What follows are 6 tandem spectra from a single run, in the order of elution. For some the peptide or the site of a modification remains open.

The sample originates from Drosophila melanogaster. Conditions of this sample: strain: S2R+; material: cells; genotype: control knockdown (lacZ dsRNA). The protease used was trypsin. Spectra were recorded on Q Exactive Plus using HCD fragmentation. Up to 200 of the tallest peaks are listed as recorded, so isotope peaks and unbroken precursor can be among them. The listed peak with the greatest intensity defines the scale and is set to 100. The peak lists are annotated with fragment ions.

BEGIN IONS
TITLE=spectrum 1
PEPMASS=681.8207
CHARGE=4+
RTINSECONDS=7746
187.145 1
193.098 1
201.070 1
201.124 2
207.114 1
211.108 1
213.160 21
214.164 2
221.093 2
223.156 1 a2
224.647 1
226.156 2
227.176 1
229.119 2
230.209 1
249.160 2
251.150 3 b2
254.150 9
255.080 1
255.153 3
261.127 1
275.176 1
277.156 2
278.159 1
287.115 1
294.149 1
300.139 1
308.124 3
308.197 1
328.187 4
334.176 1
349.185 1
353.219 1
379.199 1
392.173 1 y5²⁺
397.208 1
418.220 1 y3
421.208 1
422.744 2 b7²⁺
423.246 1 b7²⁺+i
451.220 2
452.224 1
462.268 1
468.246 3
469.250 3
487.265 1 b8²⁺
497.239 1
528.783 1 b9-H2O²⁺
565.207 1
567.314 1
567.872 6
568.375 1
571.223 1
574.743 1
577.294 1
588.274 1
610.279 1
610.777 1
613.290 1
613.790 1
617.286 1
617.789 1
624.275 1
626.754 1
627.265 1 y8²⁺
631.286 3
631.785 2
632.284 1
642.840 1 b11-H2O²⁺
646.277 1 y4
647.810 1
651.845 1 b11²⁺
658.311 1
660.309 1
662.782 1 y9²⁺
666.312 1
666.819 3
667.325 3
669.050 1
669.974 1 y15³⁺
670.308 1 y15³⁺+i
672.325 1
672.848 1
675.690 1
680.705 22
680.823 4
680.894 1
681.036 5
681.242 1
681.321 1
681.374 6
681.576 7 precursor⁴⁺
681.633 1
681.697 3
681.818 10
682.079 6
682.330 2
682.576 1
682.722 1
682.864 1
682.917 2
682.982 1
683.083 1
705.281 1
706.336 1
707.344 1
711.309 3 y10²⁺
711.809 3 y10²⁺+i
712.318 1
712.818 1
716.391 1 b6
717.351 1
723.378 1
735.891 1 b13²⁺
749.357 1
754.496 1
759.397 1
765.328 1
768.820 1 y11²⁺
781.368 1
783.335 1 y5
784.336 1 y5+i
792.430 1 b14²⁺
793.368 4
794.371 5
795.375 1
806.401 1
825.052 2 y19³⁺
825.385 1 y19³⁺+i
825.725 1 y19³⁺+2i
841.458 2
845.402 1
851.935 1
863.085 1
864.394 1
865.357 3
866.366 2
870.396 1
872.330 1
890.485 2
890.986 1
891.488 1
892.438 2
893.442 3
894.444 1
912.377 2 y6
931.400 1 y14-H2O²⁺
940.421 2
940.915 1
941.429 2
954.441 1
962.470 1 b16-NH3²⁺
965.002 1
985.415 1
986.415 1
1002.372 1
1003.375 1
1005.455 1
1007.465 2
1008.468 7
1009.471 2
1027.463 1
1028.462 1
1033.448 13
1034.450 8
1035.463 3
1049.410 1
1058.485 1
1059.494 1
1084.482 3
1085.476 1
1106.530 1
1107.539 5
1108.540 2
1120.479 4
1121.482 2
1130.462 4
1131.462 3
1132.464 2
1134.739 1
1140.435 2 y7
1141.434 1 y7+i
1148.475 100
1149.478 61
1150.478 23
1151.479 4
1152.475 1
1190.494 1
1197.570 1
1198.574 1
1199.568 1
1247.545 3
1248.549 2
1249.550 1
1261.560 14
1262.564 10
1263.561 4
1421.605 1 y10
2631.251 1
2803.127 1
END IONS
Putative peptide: HLINTHKETIDPALC[Nethylmaleimide]EHC[Nethylmaleimide]GWR at M+1 - 0.85
Modifications: N-ethylmaleimide on C15 and N-ethylmaleimide on C18
Bond coverage: 13 of 20
Source protein: Centrosome-associated zinc finger protein Cp190 (Cp190, Q24478)
Residues: 493-513
Measured neutral mass: 2723.254 Da (M+1 peak)

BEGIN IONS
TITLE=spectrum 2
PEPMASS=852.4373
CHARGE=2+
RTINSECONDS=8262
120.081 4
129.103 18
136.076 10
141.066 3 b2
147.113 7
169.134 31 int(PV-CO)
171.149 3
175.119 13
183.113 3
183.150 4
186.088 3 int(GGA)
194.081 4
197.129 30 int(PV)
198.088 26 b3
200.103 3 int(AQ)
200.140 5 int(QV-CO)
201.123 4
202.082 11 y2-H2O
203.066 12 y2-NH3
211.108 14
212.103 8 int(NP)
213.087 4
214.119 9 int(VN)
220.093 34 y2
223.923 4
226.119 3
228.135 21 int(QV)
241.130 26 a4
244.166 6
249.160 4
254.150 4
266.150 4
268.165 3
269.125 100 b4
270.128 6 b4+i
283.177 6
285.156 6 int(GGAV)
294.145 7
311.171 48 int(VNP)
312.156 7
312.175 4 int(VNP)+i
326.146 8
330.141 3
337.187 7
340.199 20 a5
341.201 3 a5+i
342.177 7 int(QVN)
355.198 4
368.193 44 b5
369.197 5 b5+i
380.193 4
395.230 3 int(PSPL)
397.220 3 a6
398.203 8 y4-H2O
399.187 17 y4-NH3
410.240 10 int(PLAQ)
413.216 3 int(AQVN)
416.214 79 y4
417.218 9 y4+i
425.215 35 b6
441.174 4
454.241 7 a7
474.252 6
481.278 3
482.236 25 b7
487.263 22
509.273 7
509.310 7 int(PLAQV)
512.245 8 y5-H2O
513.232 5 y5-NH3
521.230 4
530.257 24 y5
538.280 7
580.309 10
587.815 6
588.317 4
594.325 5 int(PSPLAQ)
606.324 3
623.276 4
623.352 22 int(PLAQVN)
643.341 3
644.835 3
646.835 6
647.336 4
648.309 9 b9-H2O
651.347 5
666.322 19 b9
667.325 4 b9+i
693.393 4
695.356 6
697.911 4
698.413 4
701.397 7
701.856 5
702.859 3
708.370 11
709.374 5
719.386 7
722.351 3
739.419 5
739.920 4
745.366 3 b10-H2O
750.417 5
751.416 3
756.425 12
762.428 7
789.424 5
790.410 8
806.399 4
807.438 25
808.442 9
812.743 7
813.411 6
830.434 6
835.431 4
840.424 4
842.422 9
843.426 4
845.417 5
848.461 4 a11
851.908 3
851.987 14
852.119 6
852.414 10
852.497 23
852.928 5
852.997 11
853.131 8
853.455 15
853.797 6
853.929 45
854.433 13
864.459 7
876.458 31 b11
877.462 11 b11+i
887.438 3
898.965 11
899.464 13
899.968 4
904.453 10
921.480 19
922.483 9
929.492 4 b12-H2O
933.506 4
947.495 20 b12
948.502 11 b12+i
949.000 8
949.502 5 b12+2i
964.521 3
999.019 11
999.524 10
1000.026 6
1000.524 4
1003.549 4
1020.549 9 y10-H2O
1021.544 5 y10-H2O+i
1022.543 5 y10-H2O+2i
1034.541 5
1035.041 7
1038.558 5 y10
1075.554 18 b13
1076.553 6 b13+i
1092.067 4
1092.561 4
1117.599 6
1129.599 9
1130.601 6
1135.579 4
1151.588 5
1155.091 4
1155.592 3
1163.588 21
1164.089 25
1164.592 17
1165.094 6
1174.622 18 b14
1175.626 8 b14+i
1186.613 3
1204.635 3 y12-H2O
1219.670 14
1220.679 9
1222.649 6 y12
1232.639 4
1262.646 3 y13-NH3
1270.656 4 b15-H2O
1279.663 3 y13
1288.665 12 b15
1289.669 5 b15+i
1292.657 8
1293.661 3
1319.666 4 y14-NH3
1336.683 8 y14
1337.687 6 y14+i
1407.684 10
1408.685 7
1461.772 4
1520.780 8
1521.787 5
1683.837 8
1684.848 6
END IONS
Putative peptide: [Delta:H(2)C(2)]-GGGAVGGPSPLAQVNPVNS - 0.85
Modifications: an acetaldehyde adduct on the N-terminus
Precursor error: -2.2 ppm
Bond coverage: 13 of 18
Source protein: Kinesin heavy chain (Khc, P17210)
Residues: 957-975
Measured neutral mass: 1702.860 Da

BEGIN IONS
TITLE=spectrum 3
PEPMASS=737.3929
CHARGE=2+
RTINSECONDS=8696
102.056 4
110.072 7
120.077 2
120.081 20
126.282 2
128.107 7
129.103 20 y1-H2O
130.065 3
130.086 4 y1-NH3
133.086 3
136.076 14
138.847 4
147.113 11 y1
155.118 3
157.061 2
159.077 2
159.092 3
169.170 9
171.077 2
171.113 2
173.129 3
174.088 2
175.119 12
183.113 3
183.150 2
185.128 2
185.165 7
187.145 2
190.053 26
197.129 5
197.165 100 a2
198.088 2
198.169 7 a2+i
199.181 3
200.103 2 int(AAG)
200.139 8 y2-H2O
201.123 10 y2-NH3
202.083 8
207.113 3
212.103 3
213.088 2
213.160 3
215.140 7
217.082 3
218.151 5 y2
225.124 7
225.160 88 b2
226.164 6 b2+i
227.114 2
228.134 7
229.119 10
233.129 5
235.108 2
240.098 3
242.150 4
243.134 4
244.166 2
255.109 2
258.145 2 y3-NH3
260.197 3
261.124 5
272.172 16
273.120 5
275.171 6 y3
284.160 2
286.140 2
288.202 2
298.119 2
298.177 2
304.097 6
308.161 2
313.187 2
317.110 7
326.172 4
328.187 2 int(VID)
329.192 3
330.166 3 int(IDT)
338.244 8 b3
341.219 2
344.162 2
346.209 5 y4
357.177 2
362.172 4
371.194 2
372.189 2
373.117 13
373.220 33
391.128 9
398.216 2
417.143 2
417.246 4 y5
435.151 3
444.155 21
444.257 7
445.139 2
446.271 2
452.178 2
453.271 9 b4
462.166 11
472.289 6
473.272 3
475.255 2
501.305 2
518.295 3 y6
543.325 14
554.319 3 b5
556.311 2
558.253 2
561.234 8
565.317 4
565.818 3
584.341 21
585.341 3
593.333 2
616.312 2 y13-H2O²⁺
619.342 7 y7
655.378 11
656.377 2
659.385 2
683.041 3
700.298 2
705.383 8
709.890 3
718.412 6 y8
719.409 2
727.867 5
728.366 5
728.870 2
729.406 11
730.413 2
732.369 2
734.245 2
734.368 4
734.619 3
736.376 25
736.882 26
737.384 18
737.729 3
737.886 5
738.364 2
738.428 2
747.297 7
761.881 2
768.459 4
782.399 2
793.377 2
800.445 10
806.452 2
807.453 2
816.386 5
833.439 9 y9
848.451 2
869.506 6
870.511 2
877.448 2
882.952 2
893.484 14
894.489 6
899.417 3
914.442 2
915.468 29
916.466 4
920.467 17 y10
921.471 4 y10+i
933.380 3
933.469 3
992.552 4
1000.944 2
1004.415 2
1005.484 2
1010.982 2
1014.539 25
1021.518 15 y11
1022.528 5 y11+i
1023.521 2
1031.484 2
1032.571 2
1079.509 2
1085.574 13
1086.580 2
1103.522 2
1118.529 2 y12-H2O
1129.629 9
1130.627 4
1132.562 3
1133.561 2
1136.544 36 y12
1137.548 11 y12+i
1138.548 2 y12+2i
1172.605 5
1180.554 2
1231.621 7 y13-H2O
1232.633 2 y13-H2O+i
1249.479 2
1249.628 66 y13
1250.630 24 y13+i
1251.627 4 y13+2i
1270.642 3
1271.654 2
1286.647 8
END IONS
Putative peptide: [Delta:H(2)C(2)]-VVIDTSDVTTAAGAK - 0.75
Measured neutral mass: 1472.771 Da

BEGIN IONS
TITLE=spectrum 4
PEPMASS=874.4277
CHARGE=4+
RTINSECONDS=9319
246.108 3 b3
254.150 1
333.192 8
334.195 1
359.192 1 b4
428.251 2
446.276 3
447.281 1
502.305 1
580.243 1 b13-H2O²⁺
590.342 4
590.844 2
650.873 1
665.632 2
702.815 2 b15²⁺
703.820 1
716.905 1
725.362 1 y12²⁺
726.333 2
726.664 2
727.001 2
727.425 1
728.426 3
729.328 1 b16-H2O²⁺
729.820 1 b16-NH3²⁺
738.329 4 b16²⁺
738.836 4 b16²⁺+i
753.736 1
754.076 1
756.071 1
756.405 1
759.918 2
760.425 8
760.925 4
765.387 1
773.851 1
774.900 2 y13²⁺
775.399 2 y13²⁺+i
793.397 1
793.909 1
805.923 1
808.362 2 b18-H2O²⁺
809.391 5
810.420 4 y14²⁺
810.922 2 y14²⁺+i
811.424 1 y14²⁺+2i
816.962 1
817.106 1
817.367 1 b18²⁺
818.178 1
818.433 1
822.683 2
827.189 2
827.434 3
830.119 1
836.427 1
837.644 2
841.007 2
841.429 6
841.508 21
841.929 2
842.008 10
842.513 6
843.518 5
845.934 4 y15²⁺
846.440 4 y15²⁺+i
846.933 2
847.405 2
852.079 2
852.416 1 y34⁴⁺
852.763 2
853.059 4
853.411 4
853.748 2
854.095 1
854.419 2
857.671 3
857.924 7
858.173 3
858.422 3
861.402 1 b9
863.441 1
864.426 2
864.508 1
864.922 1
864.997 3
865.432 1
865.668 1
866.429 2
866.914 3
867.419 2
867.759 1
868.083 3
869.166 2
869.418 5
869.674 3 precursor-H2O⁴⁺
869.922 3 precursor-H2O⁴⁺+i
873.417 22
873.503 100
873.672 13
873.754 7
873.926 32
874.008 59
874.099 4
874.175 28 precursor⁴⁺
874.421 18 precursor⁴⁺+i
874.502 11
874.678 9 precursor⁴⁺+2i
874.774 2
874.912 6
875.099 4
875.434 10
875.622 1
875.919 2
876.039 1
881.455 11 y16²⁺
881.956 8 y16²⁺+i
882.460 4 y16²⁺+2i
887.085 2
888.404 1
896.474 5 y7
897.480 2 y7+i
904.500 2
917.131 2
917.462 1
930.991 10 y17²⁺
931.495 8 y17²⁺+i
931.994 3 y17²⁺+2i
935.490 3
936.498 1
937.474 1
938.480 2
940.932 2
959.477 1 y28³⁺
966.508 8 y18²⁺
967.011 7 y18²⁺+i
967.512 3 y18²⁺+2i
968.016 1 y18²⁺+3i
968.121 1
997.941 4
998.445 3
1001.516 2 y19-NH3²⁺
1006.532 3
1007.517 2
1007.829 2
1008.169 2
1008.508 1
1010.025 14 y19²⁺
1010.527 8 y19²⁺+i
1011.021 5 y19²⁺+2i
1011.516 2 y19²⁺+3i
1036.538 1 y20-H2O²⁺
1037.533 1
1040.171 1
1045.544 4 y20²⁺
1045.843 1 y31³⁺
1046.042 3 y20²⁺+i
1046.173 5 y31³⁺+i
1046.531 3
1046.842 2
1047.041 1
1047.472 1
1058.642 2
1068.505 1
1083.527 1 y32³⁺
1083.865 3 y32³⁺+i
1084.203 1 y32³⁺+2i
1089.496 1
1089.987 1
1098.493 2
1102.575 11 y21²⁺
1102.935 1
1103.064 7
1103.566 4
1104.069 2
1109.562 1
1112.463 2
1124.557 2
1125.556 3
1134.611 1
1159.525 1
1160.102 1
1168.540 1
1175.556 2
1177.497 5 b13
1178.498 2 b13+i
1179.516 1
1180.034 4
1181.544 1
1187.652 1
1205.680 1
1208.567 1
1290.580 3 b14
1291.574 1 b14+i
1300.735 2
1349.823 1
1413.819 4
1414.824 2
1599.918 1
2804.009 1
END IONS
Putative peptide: SSALDGSDKDSGGINASAVAAAVTSIHDPNHWSKK at M+1 - 0.90
Modifications: none
Bond coverage: 17 of 34
Source protein: Kismet, isoform C (kis, B7Z002)
Residues: 2821-2855
Measured neutral mass: 3493.682 Da (M+1 peak)

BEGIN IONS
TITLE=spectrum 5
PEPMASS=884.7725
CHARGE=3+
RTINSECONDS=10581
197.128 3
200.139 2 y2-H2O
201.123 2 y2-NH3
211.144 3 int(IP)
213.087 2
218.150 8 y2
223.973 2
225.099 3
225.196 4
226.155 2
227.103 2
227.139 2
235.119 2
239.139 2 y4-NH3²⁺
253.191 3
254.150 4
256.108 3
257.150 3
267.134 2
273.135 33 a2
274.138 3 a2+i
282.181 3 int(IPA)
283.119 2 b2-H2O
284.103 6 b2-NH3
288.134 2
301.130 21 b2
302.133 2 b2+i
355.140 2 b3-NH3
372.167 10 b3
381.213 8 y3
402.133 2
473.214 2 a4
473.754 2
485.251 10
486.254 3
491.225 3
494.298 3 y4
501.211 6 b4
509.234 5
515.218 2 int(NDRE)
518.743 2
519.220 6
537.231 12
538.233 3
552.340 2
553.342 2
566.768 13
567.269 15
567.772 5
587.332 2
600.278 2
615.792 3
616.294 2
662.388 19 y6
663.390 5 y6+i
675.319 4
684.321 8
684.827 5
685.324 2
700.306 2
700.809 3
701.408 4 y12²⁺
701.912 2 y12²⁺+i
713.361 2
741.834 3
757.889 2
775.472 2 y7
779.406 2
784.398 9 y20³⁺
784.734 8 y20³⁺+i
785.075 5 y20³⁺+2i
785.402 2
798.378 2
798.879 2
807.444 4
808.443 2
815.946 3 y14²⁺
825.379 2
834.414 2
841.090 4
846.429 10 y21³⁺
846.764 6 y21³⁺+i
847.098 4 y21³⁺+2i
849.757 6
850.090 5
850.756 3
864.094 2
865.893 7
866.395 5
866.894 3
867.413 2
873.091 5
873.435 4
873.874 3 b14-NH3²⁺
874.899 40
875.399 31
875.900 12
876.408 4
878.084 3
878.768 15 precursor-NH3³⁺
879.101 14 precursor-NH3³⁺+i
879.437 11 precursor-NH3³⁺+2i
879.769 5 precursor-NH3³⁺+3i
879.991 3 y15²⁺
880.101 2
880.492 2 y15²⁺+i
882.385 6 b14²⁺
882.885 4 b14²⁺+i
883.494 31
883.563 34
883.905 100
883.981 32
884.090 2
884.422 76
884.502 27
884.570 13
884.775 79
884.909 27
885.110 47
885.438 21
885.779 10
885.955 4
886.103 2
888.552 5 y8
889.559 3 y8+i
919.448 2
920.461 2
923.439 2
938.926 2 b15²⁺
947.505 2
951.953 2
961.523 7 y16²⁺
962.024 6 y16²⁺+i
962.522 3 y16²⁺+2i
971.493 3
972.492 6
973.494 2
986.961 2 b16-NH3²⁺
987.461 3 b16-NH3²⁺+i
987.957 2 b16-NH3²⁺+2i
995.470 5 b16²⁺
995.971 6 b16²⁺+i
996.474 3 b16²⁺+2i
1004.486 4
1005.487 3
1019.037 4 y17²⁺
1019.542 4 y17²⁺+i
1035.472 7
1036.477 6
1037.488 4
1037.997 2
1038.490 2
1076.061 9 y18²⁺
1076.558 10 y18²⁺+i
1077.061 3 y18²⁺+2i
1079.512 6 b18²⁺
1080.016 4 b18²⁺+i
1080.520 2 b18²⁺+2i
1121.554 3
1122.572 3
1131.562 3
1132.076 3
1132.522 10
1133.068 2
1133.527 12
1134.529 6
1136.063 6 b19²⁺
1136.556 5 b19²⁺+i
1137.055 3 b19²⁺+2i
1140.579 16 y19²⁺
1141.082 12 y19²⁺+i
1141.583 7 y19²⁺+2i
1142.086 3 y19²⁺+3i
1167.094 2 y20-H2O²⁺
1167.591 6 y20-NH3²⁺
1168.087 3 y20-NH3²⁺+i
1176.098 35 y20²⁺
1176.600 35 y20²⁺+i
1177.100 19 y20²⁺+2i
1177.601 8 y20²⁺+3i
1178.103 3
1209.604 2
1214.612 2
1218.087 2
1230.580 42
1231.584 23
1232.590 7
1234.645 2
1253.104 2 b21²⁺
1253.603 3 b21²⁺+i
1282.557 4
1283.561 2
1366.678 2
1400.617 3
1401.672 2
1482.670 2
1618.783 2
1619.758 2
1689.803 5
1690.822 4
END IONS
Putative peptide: NWAENDYKNDRELDLIPALYAK at M+1 - 0.99
Modifications: none
Bond coverage: 16 of 21
Source protein: Jak pathway signal transduction adaptor molecule (Stam, Q9XTL2)
Residues: 115-136
Measured neutral mass: 2651.296 Da (M+1 peak)

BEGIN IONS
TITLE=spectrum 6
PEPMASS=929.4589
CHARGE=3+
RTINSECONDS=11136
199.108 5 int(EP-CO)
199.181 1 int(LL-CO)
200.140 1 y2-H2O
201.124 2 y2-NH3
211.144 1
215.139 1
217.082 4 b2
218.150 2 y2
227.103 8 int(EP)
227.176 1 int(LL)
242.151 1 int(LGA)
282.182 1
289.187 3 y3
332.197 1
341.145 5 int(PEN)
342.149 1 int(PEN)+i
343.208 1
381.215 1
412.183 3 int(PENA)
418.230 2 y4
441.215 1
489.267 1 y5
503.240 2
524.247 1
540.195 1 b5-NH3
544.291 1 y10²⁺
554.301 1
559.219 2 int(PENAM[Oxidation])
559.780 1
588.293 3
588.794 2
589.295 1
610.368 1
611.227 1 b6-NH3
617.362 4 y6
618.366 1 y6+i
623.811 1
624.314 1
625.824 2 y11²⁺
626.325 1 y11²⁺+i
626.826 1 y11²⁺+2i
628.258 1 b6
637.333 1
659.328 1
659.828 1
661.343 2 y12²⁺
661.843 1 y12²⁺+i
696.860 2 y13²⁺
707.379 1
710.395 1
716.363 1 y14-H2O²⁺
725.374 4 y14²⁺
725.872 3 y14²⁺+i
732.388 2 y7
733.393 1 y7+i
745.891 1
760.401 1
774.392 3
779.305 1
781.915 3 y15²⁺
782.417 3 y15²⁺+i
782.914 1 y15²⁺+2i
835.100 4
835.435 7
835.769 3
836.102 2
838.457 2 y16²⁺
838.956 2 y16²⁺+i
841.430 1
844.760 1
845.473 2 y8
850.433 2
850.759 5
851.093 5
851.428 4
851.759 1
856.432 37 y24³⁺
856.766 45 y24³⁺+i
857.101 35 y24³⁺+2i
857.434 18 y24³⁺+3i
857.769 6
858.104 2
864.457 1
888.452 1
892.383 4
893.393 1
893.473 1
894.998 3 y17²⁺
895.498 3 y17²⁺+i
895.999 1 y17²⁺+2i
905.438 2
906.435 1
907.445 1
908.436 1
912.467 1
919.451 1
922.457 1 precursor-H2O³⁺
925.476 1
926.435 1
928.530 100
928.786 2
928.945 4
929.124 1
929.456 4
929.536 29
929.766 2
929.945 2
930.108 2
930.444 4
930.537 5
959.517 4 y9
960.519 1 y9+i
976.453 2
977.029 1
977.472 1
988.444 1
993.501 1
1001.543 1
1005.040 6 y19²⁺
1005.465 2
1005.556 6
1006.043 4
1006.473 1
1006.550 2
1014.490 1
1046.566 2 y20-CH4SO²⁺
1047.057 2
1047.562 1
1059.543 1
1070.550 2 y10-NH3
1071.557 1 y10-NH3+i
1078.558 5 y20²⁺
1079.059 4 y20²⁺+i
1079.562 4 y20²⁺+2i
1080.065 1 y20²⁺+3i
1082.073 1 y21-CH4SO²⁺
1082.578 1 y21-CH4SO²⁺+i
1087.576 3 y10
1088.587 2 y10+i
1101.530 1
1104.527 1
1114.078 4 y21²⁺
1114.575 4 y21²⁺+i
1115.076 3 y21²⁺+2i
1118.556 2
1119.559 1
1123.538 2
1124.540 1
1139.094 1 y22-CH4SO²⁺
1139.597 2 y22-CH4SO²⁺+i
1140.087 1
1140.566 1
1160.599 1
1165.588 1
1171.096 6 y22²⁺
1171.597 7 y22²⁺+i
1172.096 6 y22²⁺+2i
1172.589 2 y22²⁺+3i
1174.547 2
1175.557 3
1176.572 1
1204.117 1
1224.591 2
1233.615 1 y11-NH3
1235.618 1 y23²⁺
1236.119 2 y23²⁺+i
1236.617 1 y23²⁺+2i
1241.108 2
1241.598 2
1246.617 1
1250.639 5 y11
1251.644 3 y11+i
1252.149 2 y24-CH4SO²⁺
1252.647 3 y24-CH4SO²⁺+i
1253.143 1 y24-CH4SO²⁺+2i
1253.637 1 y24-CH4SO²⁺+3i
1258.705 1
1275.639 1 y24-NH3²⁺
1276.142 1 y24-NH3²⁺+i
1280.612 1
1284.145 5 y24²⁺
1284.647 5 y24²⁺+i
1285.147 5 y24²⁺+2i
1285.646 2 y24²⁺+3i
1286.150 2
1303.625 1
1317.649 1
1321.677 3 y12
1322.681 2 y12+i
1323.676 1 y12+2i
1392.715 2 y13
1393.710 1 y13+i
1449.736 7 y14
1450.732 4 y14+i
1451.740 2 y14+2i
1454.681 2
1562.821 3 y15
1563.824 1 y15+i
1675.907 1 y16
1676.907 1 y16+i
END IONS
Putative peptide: SEPENAM[Oxidation]GYLLLGAAYQNIDKAEAAK at M+3 - 0.99
Modifications: oxidation on M7
Bond coverage: 22 of 25
Source protein: LP07472p (SKI3, Q6NNB2)
Residues: 36-61
Measured neutral mass: 2785.355 Da (M+3 peak)